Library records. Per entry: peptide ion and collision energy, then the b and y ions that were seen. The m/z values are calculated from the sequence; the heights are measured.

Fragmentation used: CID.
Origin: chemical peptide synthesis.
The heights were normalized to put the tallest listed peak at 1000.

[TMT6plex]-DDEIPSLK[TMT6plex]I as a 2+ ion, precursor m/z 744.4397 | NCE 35
```text
345.197 = 140 b1
450.310 = 18 y6^2
460.224 = 404 b2
489.360 = 158 y2
589.267 = 579 b3
602.444 = 53 y3
678.892 = 1000 b8^2
689.476 = 158 y4
702.351 = 649 b4
786.529 = 1000 y5
886.436 = 35 b6
899.613 = 175 y6
999.520 = 53 b7
1028.655 = 281 y7
1143.682 = 158 y8
```

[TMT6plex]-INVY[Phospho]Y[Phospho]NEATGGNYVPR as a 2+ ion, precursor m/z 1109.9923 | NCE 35
```text
343.254 = 280 b1
371.240 = 310 y3
432.222 = 20 y8^2
457.297 = 510 b2
467.741 = 30 y9^2
532.262 = 10 y10^2
534.303 = 300 y4
556.366 = 220 b3
589.283 = 20 y11^2
648.346 = 130 y5
705.368 = 340 y6
710.798 = 60 y12^2
762.389 = 780 y7
799.395 = 260 b4
832.313 = 140 y13^2
863.437 = 1000 y8
881.847 = 100 y14^2
934.474 = 950 y9
938.869 = 190 y15^2
1042.425 = 350 b5
1063.517 = 610 y10
1156.468 = 360 b6
1177.560 = 170 y11
1285.510 = 570 b7
1356.548 = 820 b8
1420.589 = 200 y12
1457.595 = 120 b9
1514.617 = 50 b10
1571.638 = 90 b11
1663.619 = 220 y13
1685.681 = 160 b12
1762.687 = 300 y14
1848.744 = 280 b13
1876.730 = 330 y15
1947.813 = 980 b14
```

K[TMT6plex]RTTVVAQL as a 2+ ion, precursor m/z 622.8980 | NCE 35
```text
260.160 = 30 y2
331.198 = 20 y3
358.734 = 40 b4^2
408.269 = 50 b5^2
430.266 = 10 y4
444.269 = 150 y8^2
457.803 = 180 b6^2
493.321 = 290 b7^2
514.366 = 50 b2
529.334 = 10 y5
557.351 = 1000 b8^2
615.414 = 10 b3
716.462 = 20 b4
815.530 = 60 b5
887.531 = 20 y8
914.598 = 150 b6
985.636 = 200 b7
1113.694 = 20 b8
```

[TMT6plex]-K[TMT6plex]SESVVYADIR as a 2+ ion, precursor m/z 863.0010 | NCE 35
```text
288.203 = 520 y2
403.230 = 20 y3
495.305 = 40 b5^2
544.839 = 110 b6^2
587.428 = 90 b1
626.371 = 90 b7^2
637.330 = 20 y5
661.890 = 40 b8^2
674.460 = 30 b2
719.403 = 370 b9^2
736.399 = 30 y6
775.945 = 40 b10^2
803.503 = 110 b3
835.467 = 20 y7
890.535 = 20 b4
922.499 = 50 y8
989.603 = 70 b5
1051.542 = 10 y9
1088.672 = 90 b6
1138.574 = 90 y10
1251.735 = 60 b7
1322.772 = 50 b8
1437.799 = 1000 b9
1550.883 = 50 b10
```

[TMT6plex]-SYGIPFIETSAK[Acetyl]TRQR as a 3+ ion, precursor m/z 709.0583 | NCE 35
```text
230.143 = 90 y3^2
280.667 = 20 y4^2
303.178 = 60 y2
317.202 = 70 b1
365.720 = 30 y5^2
401.238 = 40 y6^2
444.754 = 20 y7^2
459.279 = 30 y3
480.266 = 40 b2
495.278 = 550 y8^2
537.287 = 240 b3
559.799 = 30 y9^2
560.326 = 70 y4
616.341 = 50 y10^2
650.371 = 1000 b4
730.432 = 80 y5
738.402 = 290 y12^2
747.424 = 20 b5
783.424 = 10 b12^2
794.944 = 30 y13^2
801.469 = 40 y6
823.455 = 180 y14^2
833.948 = 40 b13^2
888.501 = 40 y7
894.492 = 360 b6
904.986 = 400 y15^2
911.999 = 260 b14^2
976.028 = 470 b15^2
989.549 = 40 y8
1007.576 = 110 b7
1118.591 = 20 y9
1136.619 = 140 b8
1237.667 = 20 b9
1395.736 = 10 b11
```

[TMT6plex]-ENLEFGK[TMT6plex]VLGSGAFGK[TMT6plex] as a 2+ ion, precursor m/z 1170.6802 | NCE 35
```text
359.213 = 100 b1
376.276 = 220 y1
433.297 = 300 y2
473.256 = 220 b2
580.366 = 270 y3
586.340 = 160 b3
651.403 = 90 y4
688.403 = 40 b8^2
708.424 = 330 y5
711.448 = 70 y10^2
715.382 = 490 b4
739.958 = 110 y11^2
744.945 = 120 b9^2
773.456 = 60 b10^2
795.456 = 350 y6
813.493 = 470 y12^2
816.972 = 70 b11^2
845.482 = 120 b12^2
852.478 = 1000 y7
862.451 = 260 b5
878.014 = 250 y13^2
881.001 = 150 b13^2
919.472 = 150 b6
934.556 = 100 y14^2
954.535 = 200 b14^2
965.562 = 780 y8
983.046 = 280 b15^2
991.577 = 780 y15^2
1064.630 = 820 y9
1276.730 = 700 b7
1375.799 = 720 b8
1421.888 = 120 y10
1478.910 = 540 y11
1488.883 = 980 b9
1545.904 = 220 b10
1625.978 = 660 y12
1632.936 = 200 b11
1689.958 = 150 b12
1755.021 = 180 y13
1760.995 = 280 b13
1868.105 = 80 y14
1908.063 = 360 b14
1965.085 = 150 b15
1982.147 = 150 y15
```

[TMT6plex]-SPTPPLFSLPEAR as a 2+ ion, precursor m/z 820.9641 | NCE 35
```text
246.156 = 110 y2
317.202 = 430 b1
414.255 = 30 b2
472.251 = 130 y4
515.303 = 340 b3
563.816 = 390 y10^2
585.336 = 50 y5
662.867 = 10 y12^2
672.367 = 120 y6
932.520 = 20 y8
969.561 = 90 b7
1029.573 = 120 y9
1056.593 = 110 b8
1126.625 = 600 y10
1169.677 = 270 b9
1227.673 = 50 y11
1324.726 = 1000 y12
1395.772 = 250 b11
1466.809 = 70 b12
```